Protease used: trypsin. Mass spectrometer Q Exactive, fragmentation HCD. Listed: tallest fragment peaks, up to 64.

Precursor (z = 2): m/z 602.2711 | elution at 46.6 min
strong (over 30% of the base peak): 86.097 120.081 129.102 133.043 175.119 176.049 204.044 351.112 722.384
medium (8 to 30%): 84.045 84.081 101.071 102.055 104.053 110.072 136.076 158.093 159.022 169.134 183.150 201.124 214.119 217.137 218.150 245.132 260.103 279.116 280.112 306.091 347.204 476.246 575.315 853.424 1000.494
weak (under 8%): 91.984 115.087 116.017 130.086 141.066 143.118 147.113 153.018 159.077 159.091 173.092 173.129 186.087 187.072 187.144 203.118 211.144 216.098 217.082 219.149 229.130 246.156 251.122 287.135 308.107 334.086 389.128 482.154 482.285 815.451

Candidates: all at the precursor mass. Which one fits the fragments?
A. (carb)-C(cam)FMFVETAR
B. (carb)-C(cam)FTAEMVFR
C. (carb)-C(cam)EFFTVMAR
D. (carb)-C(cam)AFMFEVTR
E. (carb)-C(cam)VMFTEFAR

A; (carb)-C(cam)FMFVETAR. Match counts for b and y ions: 11 for A, 5 for B, 4 for C, 3 for D and 4 for E.

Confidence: very likely
Interpreted peaks: 204.044 b1, 120.081 immonium F, 133.043 immonium C(cam), 176.049 a1, 351.112 b2, 175.119 y1, 722.384 y6, 575.315 y5, 347.204 y3, 476.246 y4, 853.424 y7, 1000.494 y8, 84.045 immonium E-H2O, 104.053 immonium M, 102.055 immonium E, 158.093 y1-NH3, 279.116 internal-FM, 251.122 internal-FM-CO, 246.156 y2, 229.130 y2-NH3, 482.154 b3, 173.092 internal-TA